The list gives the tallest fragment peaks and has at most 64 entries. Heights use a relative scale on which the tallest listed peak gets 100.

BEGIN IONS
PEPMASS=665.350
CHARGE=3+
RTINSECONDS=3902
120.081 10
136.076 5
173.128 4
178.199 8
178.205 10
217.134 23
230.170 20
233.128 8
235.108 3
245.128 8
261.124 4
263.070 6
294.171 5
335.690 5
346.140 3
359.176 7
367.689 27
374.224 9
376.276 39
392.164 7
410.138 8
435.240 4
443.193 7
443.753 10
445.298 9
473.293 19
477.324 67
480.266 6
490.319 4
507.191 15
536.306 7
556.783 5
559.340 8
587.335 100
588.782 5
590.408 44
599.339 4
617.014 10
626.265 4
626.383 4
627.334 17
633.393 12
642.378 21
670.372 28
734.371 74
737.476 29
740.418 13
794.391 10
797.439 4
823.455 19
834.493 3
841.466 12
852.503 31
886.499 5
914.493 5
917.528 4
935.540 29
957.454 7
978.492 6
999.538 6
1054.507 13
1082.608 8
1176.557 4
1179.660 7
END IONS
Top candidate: [+229.1629]-SYFLTVPYEEC[+57.0215]K[+229.1629]
Chance of being right: 99%
Also possible: -
PTMs: a TMT 6/10/11-plex tag on the N-terminus, carbamidomethylation on C11 and a TMT 6/10/11-plex tag on K12
Chemical formula: C87[13C]8H142N16[15N]2O26S
Theoretical neutral mass: 1993.0272 Da
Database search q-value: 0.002
Protein: Nicotinamide riboside kinase 1 (Nmrk1, Q91W63)
Residues: 115-126
Order taken from the database: S1-Y2
Fragment annotation:
| m/z | ion |
|---|---|
| 376.276 | y1 |
| 536.306 | y2 |
| 794.391 | y4 |
| 957.454 | y5 |
| 1054.507 | y6 |
| 480.266 | b2 |
| 627.334 | b3 |
| 740.418 | b4 |
| 841.466 | b5 |
| 823.455 | b5-H2O |
| 599.339 | a3 |
| 120.081 | F immonium |
| 136.076 | Y immonium |
| 230.170 | tag ion |

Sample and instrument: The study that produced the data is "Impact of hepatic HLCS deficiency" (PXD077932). The specimen is from Mus musculus. Conditions of this sample: run type: fraction series; material: liver; genotype: Hlcs floxed; time: 24 h fasted; tmt mix: eGFP-injected control and iCre-injected Hlcs liver knockout; fraction: 9. Protein cleavage by trypsin. Run on Orbitrap Fusion Lumos, fragmented with HCD.